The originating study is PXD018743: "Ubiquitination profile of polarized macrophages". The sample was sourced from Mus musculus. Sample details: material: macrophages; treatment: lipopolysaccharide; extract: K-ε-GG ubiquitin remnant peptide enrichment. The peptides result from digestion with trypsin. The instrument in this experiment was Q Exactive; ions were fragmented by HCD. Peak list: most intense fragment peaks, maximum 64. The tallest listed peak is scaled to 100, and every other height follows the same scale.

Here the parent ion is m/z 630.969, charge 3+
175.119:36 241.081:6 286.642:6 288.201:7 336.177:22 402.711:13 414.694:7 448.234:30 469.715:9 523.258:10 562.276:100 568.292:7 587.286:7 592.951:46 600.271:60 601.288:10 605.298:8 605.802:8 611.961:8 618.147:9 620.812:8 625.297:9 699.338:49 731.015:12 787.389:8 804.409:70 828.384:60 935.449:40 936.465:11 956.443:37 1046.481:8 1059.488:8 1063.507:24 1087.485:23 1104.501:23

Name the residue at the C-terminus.
Residue: arginine (R).

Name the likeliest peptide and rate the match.
* GQREEVEQMK[+114.0429]NC[+57.0215]LR - 99%

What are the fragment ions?
175.119 [y1], 288.201 [y2], 402.711 [y5^2+], 414.694 [b7^2+], 448.234 [y3], 469.715 [b8-18^2+], 562.276 [y4], 600.271 [b5], 611.961 [y13^3+], 625.297 [p-17^3+], 699.338 [b6], 787.389 [y5-17], 804.409 [y5], 828.384 [b7], 935.449 [y6], 956.443 [b8], 1046.481 [y7-17], 1059.488 [a9], 1063.507 [y7], 1087.485 [b9]